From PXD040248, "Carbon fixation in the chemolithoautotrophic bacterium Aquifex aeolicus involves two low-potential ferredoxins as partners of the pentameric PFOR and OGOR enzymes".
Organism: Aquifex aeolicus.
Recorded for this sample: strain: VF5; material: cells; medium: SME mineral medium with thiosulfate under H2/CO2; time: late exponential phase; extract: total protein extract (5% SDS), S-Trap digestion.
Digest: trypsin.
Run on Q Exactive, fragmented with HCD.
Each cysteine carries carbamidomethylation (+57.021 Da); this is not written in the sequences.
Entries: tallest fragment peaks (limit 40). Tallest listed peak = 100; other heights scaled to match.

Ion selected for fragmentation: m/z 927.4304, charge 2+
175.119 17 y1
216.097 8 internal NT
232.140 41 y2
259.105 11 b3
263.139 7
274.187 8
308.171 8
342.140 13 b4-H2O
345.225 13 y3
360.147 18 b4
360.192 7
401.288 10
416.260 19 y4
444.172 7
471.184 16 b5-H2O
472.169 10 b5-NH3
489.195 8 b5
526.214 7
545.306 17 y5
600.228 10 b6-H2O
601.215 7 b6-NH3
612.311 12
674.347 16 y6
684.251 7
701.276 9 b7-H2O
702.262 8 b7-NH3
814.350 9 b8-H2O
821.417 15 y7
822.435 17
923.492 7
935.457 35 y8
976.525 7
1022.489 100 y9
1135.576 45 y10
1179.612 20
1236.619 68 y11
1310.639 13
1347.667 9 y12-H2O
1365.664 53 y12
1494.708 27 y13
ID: SGNTEETLSNFEEAIGR
Estimated probability: 99%
Lower-ranked matches: none close
Modified residues: none | Molecular formula: C76H120N22O32 | Theoretical neutral mass: 1852.8439 Da | Explained intensity: 81% | Cleavages seen: 14 of 16 | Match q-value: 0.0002 | Protein match: Bifunctional phosphoglucose/phosphomannose isomerase (aq_750, O66954) | Organism: Aquifex aeolicus | Neutral mass: 1852.846 Da